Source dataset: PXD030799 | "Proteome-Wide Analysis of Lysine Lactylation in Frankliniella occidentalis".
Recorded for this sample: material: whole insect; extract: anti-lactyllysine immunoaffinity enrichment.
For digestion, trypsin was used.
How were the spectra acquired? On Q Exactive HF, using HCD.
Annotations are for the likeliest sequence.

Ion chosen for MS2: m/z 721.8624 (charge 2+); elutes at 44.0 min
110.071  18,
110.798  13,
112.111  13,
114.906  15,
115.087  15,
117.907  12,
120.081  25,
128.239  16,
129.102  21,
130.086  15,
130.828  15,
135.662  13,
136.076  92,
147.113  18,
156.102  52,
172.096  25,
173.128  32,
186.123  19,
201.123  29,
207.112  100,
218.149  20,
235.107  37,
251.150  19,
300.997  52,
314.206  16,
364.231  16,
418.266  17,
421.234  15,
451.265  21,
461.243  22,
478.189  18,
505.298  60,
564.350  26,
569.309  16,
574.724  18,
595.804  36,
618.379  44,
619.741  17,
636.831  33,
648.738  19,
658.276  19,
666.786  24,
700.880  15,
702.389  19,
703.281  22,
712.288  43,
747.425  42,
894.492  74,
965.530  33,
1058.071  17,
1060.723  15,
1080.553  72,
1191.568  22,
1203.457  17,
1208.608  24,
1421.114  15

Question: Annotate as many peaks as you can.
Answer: y1 +K = 147.113, y2 +A = 218.149, y3 +K[+72.0211] = 418.266, y4 +S = 505.298, y5 +I = 618.379, y6 +E = 747.425, y7 +F = 894.492, y8 +A = 965.530, y9 +D = 1080.553, y10 +Q = 1208.608, b2 +AY = 235.107, b4 +QD = 478.189, y1-H2O = 129.102, y1-NH3 = 130.086, y2-NH3 = 201.123, y10-H2O++ = 595.804, a2 = 207.112, F immonium = 120.081, Y immonium = 136.076

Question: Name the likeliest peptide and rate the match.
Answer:
  AYQDAFEISK[+72.0211]AK	90%

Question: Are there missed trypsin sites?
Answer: No.

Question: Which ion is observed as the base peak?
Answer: The peak at m/z 207.112 is the ion a2, which here means the first 2 residues (AY), charge 1+, minus CO.

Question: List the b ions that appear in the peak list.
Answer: b2 and b4.

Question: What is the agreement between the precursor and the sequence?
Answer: Since the calculated m/z is 721.8617, the error works out to +0.9 ppm.